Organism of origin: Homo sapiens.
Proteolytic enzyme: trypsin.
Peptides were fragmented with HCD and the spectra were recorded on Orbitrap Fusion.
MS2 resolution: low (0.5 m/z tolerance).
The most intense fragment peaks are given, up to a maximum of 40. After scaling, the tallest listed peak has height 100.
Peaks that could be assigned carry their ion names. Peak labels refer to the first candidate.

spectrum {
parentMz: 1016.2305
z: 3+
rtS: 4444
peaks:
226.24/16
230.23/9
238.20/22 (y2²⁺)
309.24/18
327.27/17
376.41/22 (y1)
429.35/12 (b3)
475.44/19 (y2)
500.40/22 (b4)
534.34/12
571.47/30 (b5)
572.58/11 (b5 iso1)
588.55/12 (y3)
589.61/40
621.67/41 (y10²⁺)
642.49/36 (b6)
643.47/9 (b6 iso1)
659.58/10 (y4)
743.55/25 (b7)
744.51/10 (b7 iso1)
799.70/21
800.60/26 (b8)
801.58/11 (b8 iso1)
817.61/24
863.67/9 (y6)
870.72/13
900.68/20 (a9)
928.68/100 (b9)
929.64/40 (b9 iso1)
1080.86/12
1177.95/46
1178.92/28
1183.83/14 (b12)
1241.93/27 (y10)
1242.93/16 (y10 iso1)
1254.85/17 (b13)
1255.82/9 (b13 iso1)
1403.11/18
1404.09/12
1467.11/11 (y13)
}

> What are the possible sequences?
[TMT6plex]-GAAAAATGQPGTAPAGTPGAPPLAGM[Oxidation]AIVK[TMT6plex]
Reliability: confident

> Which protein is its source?
Transcription intermediary factor 1-beta (TRIM28, Q13263), residues 525 to 554.

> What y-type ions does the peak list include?
y1, y2, y3, y4, y6, y10 and y13.